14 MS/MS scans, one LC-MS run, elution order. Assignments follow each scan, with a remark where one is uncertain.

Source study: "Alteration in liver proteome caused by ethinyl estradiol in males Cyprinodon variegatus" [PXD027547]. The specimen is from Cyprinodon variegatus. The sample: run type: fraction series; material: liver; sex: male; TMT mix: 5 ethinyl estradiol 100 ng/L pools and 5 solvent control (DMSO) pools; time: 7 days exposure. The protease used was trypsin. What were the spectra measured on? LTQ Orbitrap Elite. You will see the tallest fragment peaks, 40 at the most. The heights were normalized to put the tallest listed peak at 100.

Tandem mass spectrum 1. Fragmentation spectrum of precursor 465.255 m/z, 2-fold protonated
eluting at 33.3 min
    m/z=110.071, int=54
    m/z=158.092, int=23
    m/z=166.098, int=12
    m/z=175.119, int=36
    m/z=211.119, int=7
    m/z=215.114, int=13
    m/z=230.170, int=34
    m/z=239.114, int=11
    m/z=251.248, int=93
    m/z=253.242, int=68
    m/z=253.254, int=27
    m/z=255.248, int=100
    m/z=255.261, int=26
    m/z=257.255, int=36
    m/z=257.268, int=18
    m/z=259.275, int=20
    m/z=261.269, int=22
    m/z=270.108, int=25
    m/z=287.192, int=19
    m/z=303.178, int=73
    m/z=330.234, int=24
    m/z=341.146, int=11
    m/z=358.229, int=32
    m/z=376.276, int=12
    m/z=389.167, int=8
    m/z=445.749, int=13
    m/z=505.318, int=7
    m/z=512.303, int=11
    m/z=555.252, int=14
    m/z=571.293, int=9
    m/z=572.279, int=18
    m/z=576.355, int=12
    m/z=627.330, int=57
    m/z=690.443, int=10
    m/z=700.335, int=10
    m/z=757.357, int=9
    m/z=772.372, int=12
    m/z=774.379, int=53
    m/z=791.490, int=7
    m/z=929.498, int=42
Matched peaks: 158.092 y1-NH3, 175.119 y1, 215.114 y2-NH3, 230.170 whole tag, 270.108 int. PGD, 287.192 b1, 303.178 y3, 330.234 a2, 341.146 int. APGD, 358.229 b2, 512.303 b4, 555.252 y6-NH3, 572.279 y6, 627.330 b5, 929.498 prec
Potential peptides:
- [+229.1629]-GAPGDAGR, 0.70

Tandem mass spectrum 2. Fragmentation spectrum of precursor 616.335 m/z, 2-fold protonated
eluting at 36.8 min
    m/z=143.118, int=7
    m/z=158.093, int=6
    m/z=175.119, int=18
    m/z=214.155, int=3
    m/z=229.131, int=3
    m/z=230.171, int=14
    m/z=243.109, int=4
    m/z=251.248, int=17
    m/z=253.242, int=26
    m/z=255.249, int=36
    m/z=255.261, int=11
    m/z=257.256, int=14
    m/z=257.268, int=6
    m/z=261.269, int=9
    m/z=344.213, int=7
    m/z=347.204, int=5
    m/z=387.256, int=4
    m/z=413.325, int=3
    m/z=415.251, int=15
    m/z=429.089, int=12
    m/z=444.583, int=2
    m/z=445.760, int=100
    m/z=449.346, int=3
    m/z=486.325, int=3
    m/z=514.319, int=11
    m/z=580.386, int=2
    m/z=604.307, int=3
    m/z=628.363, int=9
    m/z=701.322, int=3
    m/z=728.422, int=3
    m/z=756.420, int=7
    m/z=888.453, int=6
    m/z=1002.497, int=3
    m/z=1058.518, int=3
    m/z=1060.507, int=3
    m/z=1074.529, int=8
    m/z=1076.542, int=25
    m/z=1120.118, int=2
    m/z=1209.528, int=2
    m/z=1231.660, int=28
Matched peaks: 158.093 y1-NH3, 175.119 y1, 229.131 y2-NH3, 230.171 whole tag, 344.213 b1, 347.204 y3, 387.256 a2, 415.251 b2, 486.325 a3, 514.319 b3, 604.307 y5, 628.363 b4, 701.322 y6-NH3, 728.422 a5, 756.420 b5, 888.453 y8, 1231.660 prec
Potential peptides:
- [+229.1629]-NAVNQETAR, 0.95
Explained intensity: 32%

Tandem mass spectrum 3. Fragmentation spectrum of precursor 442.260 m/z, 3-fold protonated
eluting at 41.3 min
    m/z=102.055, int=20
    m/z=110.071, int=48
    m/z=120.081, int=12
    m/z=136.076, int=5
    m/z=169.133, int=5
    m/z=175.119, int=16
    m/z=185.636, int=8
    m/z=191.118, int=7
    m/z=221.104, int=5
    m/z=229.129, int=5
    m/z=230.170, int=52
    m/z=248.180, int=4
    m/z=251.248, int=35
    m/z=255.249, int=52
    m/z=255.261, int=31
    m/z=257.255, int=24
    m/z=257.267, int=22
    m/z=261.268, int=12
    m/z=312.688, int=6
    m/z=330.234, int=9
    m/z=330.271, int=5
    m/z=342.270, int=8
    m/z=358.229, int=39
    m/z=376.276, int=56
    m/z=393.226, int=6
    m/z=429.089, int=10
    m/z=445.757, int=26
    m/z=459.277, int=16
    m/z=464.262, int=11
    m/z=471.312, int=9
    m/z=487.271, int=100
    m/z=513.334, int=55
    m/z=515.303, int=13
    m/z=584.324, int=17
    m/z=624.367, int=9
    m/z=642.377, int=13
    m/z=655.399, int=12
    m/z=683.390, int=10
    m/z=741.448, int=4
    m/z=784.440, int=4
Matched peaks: 102.055 imm(E), 110.071 imm(H), 230.170 whole tag, 312.688 y3-H2O++, 330.234 a1, 358.229 b1, 376.276 y1, 459.277 a2, 487.271 b2, 513.334 y2, 584.324 b3, 624.367 y3-H2O, 642.377 y3, 655.399 a4, 683.390 b4, 741.448 y4
Potential peptides:
- [+229.1629]-QEPVEHK[+229.1629], 0.95
Explained intensity: 58%

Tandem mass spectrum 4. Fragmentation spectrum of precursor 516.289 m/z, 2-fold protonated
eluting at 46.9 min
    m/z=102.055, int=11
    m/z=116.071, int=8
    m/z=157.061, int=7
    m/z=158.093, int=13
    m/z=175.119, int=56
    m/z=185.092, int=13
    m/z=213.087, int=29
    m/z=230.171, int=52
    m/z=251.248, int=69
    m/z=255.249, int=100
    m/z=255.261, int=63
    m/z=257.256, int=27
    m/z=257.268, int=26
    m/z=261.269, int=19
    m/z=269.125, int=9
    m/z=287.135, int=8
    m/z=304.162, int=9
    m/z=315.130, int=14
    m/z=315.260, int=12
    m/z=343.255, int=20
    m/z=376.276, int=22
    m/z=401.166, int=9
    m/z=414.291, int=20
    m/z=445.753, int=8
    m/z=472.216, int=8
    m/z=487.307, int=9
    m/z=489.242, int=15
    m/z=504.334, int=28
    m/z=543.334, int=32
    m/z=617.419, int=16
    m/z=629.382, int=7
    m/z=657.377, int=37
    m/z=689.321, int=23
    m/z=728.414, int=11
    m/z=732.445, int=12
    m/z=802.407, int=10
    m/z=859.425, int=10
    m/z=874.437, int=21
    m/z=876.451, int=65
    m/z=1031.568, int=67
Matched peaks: 102.055 imm(E), 158.093 y1-NH3, 175.119 y1, 230.171 whole tag, 287.135 y2-NH3, 304.162 y2, 315.130 int. AEN, 315.260 a1, 343.255 b1, 414.291 b2, 472.216 y4-NH3, 489.242 y4, 543.334 b3, 629.382 a4, 657.377 b4, 689.321 y6, 728.414 b5, 1031.568 prec
Potential peptides:
- [+229.1629]-LAENAER, 0.90
Explained intensity: 42%

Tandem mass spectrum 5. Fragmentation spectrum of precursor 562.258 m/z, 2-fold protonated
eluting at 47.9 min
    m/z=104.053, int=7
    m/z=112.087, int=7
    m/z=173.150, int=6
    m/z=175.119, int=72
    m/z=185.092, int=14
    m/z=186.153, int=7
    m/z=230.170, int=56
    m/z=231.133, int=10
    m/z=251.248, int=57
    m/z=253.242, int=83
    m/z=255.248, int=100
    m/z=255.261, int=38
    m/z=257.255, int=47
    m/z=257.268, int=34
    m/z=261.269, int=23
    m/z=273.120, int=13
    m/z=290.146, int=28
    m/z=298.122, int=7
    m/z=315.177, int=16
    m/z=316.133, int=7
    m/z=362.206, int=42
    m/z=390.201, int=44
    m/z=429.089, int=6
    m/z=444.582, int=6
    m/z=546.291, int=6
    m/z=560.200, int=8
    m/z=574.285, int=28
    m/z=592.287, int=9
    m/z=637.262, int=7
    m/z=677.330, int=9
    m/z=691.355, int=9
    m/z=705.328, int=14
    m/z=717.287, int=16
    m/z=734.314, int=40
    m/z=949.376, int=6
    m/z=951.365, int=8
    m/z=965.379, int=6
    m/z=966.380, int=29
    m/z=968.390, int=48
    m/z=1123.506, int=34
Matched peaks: 104.053 imm(M), 112.087 imm(R-NH3), 175.119 y1, 230.170 whole tag, 273.120 y2-NH3, 290.146 y2, 298.122 int. PSM-H2O, 316.133 int. PSM, 362.206 a1, 390.201 b1, 546.291 a3, 560.200 int. PSMED, 574.285 b3, 637.262 y5, 677.330 a4, 705.328 b4, 717.287 y6-NH3, 734.314 y6, 1123.506 prec
Potential peptides:
- [+229.1629]-C[+57.0215]PSMEDR, 0.90
Explained intensity: 44%

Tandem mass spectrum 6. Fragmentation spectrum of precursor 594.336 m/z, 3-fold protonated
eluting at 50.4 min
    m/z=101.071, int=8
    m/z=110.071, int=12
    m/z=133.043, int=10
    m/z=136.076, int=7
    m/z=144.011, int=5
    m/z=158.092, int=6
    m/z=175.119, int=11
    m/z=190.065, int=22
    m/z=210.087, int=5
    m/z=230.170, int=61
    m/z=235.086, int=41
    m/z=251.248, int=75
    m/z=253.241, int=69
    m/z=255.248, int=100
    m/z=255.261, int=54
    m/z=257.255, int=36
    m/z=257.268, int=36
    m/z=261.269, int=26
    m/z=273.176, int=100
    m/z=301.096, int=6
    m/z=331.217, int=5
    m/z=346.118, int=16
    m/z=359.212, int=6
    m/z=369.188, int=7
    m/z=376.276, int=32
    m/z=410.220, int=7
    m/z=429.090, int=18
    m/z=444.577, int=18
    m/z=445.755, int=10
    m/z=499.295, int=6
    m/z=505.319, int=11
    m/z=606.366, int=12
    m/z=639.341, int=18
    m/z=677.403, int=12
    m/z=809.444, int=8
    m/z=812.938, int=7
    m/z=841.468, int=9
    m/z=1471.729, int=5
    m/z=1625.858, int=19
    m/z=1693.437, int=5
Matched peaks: no ion series assigned
Potential peptides: unassigned

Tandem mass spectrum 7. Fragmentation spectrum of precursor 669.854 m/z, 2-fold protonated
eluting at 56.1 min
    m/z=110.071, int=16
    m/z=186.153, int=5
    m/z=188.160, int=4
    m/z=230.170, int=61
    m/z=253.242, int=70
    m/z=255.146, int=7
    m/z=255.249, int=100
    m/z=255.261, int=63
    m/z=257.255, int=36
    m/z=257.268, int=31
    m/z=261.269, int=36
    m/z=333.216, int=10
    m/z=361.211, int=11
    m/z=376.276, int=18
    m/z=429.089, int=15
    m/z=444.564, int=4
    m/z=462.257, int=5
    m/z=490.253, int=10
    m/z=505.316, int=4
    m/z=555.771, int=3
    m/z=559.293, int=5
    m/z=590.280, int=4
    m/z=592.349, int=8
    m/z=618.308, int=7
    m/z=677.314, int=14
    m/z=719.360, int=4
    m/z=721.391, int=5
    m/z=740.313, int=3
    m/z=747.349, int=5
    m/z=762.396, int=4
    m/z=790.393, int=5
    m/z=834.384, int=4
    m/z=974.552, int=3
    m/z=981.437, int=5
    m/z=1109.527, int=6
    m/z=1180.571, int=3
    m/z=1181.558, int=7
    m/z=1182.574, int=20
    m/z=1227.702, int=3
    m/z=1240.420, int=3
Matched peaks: 230.170 whole tag, 333.216 a1, 361.211 b1, 376.276 y1, 462.257 a2, 490.253 b2, 505.316 y2, 592.349 y3, 618.308 b3, 719.360 a4, 721.391 y4, 747.349 b4, 834.384 b5
Potential peptides:
- [+229.1629]-MEQESEK[+229.1629], 0.85
Explained intensity: 24%

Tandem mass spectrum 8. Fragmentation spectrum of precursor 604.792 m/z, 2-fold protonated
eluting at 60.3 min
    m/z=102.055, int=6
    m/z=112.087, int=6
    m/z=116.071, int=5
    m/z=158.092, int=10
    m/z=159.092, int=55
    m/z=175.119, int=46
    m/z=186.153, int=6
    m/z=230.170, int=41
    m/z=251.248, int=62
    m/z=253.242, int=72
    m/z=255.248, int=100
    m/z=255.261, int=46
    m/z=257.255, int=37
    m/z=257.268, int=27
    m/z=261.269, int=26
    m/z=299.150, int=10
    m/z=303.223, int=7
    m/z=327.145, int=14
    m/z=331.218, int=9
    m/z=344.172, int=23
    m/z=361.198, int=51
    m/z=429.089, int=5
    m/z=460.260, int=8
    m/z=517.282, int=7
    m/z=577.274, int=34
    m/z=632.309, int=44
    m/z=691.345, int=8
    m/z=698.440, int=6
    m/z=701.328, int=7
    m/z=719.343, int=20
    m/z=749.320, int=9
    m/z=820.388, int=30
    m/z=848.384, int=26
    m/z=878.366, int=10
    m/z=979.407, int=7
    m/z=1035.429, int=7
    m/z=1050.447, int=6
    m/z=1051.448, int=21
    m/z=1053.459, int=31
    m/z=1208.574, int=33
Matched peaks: 102.055 imm(E), 112.087 imm(R-NH3), 158.092 y1-NH3, 159.092 imm(W), 175.119 y1, 230.170 whole tag, 303.223 a1, 331.218 b1, 344.172 y2-NH3, 361.198 y2, 460.260 b2, 517.282 b3, 577.274 y4, 632.309 b4, 691.345 a5, 701.328 b5-H2O, 719.343 b5, 749.320 y6, 820.388 a6, 848.384 b6, 878.366 y7, 1208.574 prec
Potential peptides:
- [+229.1629]-TEGDSEWR, 0.95
Explained intensity: 50%

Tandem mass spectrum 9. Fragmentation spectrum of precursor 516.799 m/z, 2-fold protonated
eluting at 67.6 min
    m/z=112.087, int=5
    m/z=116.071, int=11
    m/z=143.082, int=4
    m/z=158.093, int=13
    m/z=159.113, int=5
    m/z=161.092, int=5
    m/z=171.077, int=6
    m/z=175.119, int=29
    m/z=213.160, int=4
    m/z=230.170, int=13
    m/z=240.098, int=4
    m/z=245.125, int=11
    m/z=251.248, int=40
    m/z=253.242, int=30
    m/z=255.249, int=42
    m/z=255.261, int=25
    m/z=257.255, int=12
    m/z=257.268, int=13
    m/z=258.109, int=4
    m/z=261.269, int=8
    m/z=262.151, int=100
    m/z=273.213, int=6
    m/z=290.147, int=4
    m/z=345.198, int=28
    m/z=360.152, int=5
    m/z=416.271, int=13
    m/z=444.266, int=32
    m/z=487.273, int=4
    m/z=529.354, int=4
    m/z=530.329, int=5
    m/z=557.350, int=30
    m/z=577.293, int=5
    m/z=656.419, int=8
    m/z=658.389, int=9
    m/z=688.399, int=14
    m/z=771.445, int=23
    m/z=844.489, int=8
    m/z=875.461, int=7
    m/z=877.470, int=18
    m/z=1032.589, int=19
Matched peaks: 112.087 imm(R-NH3), 158.093 y1-NH3, 175.119 y1, 213.160 int. VI, 230.170 whole tag, 245.125 y2-NH3, 262.151 y2, 345.198 b1, 360.152 y3-NH3, 416.271 a2, 444.266 b2, 529.354 a3, 557.350 b3, 656.419 b4, 688.399 y6, 771.445 b5, 1032.589 prec
Potential peptides:
- [+229.1629]-DVIVDSR, 0.90
Explained intensity: 56%

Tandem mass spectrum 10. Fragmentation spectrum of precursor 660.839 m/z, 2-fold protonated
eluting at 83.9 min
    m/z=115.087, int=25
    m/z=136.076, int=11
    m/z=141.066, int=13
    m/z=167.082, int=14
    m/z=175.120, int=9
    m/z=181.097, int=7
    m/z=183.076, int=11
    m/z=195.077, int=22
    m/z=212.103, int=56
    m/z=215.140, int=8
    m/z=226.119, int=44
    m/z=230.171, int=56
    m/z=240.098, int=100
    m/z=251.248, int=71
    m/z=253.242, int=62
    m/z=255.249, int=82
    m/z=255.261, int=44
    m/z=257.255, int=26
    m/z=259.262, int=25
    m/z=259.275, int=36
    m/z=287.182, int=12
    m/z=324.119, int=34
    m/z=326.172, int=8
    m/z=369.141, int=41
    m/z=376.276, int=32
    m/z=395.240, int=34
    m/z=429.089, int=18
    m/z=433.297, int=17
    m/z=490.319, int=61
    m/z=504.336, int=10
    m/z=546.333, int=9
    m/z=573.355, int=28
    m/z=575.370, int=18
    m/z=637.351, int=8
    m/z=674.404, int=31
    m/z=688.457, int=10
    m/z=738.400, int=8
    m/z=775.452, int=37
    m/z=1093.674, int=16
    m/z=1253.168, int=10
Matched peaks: no ion series assigned
Potential peptides: none found

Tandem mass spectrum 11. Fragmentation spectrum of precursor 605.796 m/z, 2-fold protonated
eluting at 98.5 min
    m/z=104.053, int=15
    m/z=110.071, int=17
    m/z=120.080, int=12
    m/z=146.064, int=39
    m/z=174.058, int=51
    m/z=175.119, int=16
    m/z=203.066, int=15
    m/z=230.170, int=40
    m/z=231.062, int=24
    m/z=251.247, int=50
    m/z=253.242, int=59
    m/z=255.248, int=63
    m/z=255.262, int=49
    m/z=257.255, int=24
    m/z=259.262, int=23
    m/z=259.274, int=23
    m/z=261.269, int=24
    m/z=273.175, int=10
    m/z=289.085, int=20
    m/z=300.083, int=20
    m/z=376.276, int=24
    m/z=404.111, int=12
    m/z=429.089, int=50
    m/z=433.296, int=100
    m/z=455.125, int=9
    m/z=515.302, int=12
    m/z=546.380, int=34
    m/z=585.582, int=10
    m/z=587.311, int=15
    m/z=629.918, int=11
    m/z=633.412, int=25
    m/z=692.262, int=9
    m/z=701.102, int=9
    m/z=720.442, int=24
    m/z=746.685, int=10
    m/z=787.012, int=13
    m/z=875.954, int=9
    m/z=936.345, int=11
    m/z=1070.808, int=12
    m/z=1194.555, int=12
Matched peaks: 104.053 imm(M), 146.064 a1, 174.058 b1, 230.170 whole tag, 289.085 b2, 376.276 y1, 404.111 b3, 433.296 y2, 546.380 y3, 633.412 y4, 720.442 y5
Potential peptides:
- [+42.0106]-MDDSSSLGK[+229.1629], 0.99
Explained intensity: 38%

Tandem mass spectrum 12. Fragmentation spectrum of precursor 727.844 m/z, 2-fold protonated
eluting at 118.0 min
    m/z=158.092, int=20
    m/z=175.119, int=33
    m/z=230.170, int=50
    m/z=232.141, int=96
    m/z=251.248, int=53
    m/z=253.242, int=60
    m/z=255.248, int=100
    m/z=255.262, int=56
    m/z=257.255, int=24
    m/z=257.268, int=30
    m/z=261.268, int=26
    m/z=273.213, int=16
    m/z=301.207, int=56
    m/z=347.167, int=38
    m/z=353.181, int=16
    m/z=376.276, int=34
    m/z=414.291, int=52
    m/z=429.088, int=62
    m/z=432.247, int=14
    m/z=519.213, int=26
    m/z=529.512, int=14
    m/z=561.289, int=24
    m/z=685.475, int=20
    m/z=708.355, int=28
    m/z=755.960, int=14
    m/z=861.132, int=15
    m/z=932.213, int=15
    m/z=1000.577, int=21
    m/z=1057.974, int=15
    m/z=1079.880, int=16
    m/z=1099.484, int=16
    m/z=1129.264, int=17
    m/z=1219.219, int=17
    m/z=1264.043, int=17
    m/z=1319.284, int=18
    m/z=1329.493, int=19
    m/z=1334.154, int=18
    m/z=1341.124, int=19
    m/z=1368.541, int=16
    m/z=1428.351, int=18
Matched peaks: 158.092 y1-NH3, 175.119 y1, 230.170 whole tag, 232.141 y2, 273.213 a1, 301.207 b1, 347.167 y3, 432.247 b2, 519.213 y5, 561.289 b3, 708.355 b4
Potential peptides:
- [+229.1629]-AMEFLDGDDGR, 0.98
Explained intensity: 33%

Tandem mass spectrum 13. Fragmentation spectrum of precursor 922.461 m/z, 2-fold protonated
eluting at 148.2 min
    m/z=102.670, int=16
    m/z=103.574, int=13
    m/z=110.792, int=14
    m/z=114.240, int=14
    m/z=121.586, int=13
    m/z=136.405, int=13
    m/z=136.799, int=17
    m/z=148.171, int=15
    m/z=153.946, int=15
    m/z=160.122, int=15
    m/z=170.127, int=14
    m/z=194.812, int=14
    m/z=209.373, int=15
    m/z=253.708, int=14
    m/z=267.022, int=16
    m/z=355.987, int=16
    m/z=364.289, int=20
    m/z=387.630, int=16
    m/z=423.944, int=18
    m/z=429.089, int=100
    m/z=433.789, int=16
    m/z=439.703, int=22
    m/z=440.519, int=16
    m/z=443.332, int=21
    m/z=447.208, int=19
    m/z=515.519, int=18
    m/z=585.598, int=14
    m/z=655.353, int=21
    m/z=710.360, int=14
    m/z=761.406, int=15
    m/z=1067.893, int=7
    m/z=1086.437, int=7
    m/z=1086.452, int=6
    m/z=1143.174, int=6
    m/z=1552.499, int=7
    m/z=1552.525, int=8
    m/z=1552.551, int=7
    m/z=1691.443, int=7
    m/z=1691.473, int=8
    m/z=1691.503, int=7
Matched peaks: no ion series assigned
Potential peptides: unknown

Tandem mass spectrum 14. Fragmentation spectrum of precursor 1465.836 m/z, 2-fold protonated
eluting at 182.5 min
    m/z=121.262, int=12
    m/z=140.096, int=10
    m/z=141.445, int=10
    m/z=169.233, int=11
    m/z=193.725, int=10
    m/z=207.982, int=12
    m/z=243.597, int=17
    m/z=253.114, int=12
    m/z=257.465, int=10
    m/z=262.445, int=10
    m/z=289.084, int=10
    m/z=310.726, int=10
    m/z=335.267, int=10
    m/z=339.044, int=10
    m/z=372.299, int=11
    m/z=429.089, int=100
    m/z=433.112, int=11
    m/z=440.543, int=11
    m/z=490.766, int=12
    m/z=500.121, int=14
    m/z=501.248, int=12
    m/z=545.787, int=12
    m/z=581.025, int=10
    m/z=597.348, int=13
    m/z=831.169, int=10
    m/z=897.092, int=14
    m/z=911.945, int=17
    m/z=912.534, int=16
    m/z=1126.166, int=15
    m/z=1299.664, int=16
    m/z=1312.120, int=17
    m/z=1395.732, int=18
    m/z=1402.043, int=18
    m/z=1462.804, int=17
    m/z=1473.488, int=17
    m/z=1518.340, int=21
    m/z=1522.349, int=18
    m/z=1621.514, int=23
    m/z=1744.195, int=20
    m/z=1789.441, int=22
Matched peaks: no ion series assigned
Potential peptides: no reliable match